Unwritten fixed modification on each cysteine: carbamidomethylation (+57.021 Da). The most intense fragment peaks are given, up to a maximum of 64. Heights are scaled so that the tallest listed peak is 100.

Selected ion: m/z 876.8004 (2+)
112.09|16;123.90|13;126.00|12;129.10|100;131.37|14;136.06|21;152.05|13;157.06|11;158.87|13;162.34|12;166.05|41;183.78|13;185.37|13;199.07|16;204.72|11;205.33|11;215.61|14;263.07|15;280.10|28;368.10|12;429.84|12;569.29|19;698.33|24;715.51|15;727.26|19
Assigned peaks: none
Peptide: unidentified
Precursor neutral mass: 1751.586 Da

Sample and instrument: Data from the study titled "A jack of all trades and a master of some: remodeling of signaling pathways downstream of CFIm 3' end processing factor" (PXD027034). Sample source (organism): Homo sapiens. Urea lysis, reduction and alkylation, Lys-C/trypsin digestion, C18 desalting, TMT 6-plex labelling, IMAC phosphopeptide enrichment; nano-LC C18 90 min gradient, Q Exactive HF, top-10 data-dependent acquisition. Experimental condition: material: cultured cells (cell line). MS used: Q Exactive HF.